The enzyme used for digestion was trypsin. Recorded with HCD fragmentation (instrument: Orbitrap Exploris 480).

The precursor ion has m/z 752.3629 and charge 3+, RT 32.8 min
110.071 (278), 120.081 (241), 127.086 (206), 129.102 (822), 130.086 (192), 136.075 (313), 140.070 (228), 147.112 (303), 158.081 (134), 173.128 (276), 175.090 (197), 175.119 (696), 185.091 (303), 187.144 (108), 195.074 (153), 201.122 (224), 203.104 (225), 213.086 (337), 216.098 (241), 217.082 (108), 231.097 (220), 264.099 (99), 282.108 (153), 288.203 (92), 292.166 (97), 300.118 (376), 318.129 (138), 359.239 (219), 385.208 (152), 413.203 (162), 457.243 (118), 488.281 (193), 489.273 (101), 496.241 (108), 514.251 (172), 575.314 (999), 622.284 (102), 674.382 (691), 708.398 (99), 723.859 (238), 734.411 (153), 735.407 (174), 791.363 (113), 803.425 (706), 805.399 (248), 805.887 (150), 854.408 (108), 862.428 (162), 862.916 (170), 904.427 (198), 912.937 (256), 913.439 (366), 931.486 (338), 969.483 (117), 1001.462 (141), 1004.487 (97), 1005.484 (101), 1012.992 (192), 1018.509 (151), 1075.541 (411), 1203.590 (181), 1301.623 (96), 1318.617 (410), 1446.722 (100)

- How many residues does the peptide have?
  Peptide length = 20 residues.

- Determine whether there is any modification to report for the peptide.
  None to report.

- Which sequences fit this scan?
    ETSLTNYKDQGSQEVSEALR [99%]

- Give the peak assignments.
  136.075 -> Y immonium, 173.128 -> int SL-CO, 175.119 -> y1, 201.122 -> int SL, 203.104 -> a2, 213.086 -> b2-H2O, 216.098 -> int TN, 217.082 -> int SE, 231.097 -> b2, 288.203 -> y2, 292.166 -> int YK, 300.118 -> b3-H2O, 318.129 -> b3, 359.239 -> y3, 413.203 -> b4-H2O, 457.243 -> y8-H2O 2+, 488.281 -> y4, 514.251 -> b5-H2O, 575.314 -> y5, 674.382 -> y6, 723.859 -> y13 2+, 791.363 -> b14 2+, 803.425 -> y7, 805.399 -> y14 2+, 862.428 -> y15 2+, 904.427 -> y16-NH3 2+, 912.937 -> y16 2+, 913.439 -> y16 2+ isotope, 931.486 -> y8, 969.483 -> y17 2+, 1004.487 -> y18-NH3 2+, 1012.992 -> y18 2+, 1018.509 -> y9, 1075.541 -> y10, 1203.590 -> y11, 1318.617 -> y12, 1446.722 -> y13

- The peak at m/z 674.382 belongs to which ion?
  The ion y6 gives the peak at m/z 674.382; it corresponds to the last 6 residues (VSEALR), charge 1+.